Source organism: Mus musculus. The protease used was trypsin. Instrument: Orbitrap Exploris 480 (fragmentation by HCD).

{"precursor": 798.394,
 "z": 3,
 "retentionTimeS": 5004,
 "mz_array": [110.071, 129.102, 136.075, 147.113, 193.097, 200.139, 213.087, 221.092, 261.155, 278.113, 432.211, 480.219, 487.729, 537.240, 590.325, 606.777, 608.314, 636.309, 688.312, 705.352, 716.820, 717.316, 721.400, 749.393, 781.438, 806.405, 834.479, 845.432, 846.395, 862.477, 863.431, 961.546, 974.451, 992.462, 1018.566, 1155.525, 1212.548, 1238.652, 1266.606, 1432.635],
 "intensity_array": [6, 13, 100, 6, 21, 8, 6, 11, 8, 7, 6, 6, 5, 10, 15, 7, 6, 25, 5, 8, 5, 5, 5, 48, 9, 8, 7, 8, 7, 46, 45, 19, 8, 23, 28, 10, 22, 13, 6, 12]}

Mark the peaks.
110.071 (imm H), 129.102 (y1-H2O), 136.075 (imm Y), 147.113 (y1), 193.097 (int(GY-CO)), 200.139 (a2), 221.092 (int(GY)), 261.155 (y2), 278.113 (int(GYG)), 432.211 (y8++), 480.219 (b4), 487.729 (y9-H2O++), 537.240 (b5), 590.325 (y5), 606.777 (y11++), 608.314 (a6), 636.309 (b6), 688.312 (y12++), 705.352 (y6), 716.820 (y13++), 717.316 (y13++ isotope), 721.400 (a7), 749.393 (b7), 806.405 (y7), 834.479 (a8), 846.395 (y8-NH3), 862.477 (b8), 961.546 (b9), 974.451 (y9-H2O), 992.462 (y9), 1018.566 (b10), 1155.525 (y10), 1212.548 (y11), 1238.652 (b12), 1432.635 (y13)

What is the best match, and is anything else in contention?
NLDHGVLLVGYGYEGTDSNKNK, very high, 99%

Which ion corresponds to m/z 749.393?
The peak at m/z 749.393 belongs to b7, i.e. the first 7 residues (NLDHGVL), charge 1+.

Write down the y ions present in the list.
y1, y2, y5, y6, y7, y8, y9, y10, y11, y12 and y13.

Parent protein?
Procathepsin L (Ctsl, P06797), residues 273 to 294.

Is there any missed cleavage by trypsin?
1, C-terminal to K20.